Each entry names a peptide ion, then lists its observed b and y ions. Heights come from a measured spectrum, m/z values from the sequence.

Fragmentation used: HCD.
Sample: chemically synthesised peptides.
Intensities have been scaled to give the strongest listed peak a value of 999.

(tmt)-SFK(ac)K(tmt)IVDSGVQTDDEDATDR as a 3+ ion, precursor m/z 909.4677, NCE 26
175.119|240 (y1)
317.202|30 (b1)
391.194|20 (y3)
462.231|300 (y4)
464.271|20 (b2)
496.321|80 (b4 2+)
552.863|160 (b5 2+)
577.258|50 (y5)
602.397|250 (b6 2+)
634.376|20 (b3)
659.910|999 (b7 2+)
703.426|100 (b8 2+)
706.300|150 (y6)
731.937|130 (b9 2+)
781.471|270 (b10 2+)
821.327|120 (y7)
845.501|190 (b11 2+)
896.024|50 (b12 2+)
936.354|40 (y8)
953.538|160 (b13 2+)
1011.051|150 (b14 2+)
1037.402|60 (y9)
1047.013|20 (y17 2+)
1075.573|40 (b15 2+)
1132.066|10 (y18 2+)
1133.086|190 (b16 2+)
1165.460|50 (y10)
1168.605|20 (b17 2+)
1276.642|120 (b19 2+)
1321.550|30 (y12)
1408.582|150 (y13)
1523.609|30 (y14)

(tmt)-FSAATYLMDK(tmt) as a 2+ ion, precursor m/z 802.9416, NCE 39
376.276|999 (y1)
377.239|340 (b1)
464.271|320 (b2)
491.303|190 (y2)
535.308|330 (b3)
606.345|330 (b4)
622.343|210 (y3)
707.393|310 (b5)
735.427|170 (y4)
870.456|200 (b6)
898.491|100 (y5)
983.540|120 (b7)
999.538|80 (y6)
1070.575|50 (y7)
1114.580|20 (b8)
1141.612|40 (y8)
1228.645|40 (y9)
1229.607|110 (b9)

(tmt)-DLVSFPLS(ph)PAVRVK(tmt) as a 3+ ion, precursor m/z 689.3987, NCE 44
316.226|40 (y3 2+)
345.197|999 (b1)
365.760|30 (y4 2+)
376.276|739 (y1)
449.805|480 (y6 2+)
458.281|729 (b2)
475.344|260 (y2)
533.305|30 (y7 2+)
557.350|519 (b3)
644.382|689 (b4)
791.450|250 (b5)
898.604|40 (y6)

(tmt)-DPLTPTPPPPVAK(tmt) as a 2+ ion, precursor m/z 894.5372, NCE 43
345.197|999 (b1)
376.276|210 (y1)
419.273|50 (y6 2+)
442.250|230 (b2)
447.313|260 (y2)
467.800|30 (y7 2+)
546.381|50 (y3)
555.334|290 (b3)
643.434|280 (y4)
656.382|190 (b4)
740.487|609 (y5)
753.434|10 (b5)
837.540|340 (y6)
854.482|60 (b6)
934.592|170 (y7)

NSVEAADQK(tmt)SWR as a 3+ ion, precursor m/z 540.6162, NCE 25
175.119|40 (y1)
202.082|150 (b2)
301.151|100 (b3)
403.248|10 (y4 2+)
430.193|20 (b4)
448.230|10 (y3)
467.277|70 (y5 2+)
560.309|150 (y7 2+)
595.828|400 (y8 2+)
660.349|999 (y9 2+)
709.883|569 (y10 2+)
753.399|100 (y11 2+)

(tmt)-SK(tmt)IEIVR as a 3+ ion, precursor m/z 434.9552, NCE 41
175.119|809 (y1)
274.187|70 (y2)
317.202|80 (b1)
337.734|220 (b2 2+)
387.271|160 (y3)
394.276|230 (b3 2+)
458.797|999 (b4 2+)
493.832|30 (y6 2+)
515.339|100 (b5 2+)
516.314|110 (y4)
629.398|100 (y5)
916.587|70 (b4)

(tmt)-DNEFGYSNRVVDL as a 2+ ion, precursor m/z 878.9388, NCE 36
247.129|80 (y2)
345.197|380 (b1)
346.197|50 (y3)
459.240|160 (b2)
588.283|320 (b3)
656.810|340 (b9 2+)
706.344|120 (b10 2+)
735.351|210 (b4)
755.878|140 (b11 2+)
792.373|400 (b5)
802.442|60 (y7)
813.391|999 (b12 2+)
955.436|250 (b6)
1022.527|120 (y9)
1042.468|110 (b7)
1156.511|70 (b8)
1169.595|140 (y10)
1412.680|150 (y12)

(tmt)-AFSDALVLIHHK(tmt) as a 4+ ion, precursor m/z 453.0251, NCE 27
257.171|50 (y2 2+)
301.207|50 (b1)
325.700|300 (y3 2+)
325.882|40 (y6 3+)
363.576|30 (y7 3+)
376.276|100 (y1)
382.242|180 (y4 2+)
438.784|509 (y5 2+)
448.276|100 (b2)
488.319|999 (y6 2+)
513.335|220 (y2)
535.308|60 (b3)
544.861|320 (y7 2+)
580.379|100 (y8 2+)
637.893|40 (y9 2+)
650.335|400 (b4)
721.372|440 (b5)
834.456|110 (b6)

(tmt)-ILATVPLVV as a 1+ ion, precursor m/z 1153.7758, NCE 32
343.254|320 (b1)
427.292|80 (y4)
456.338|320 (b2)
527.375|450 (b3)
628.423|999 (b4)
727.492|529 (b5)
937.628|60 (b7)

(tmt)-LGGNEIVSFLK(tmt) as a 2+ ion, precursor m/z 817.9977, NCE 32
343.254|739 (b1)
376.276|999 (y1)
400.276|240 (b2)
457.297|150 (b3)
489.360|480 (y2)
571.340|240 (b4)
636.428|360 (y3)
700.383|889 (b5)
723.460|949 (y4)
813.467|809 (b6)
822.529|659 (y5)
912.535|729 (b7)
935.613|380 (y6)
999.567|360 (b8)
1064.655|140 (y7)
1146.636|280 (b9)
1178.698|90 (y8)
1235.720|120 (y9)
1259.720|370 (b10)
1292.741|559 (y10)

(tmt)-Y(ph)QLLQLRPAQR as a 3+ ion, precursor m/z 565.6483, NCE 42
175.119|859 (y1)
236.137|110 (y4 2+)
303.178|80 (y2)
314.188|80 (y5 2+)
370.730|80 (y6 2+)
374.215|80 (y3)
434.759|180 (y7 2+)
471.267|999 (y4)
473.200|300 (b1)
491.301|150 (y8 2+)
547.843|120 (y9 2+)
601.258|959 (b2)
611.873|140 (y10 2+)
612.839|110 (b7 2+)
627.369|30 (y5)
661.365|20 (b8 2+)
696.884|60 (b9 2+)
714.343|739 (b3)
740.453|30 (y6)
760.913|90 (b10 2+)
827.427|230 (b4)
868.511|30 (y7)
955.485|110 (b5)
981.595|20 (y8)
1068.569|30 (b6)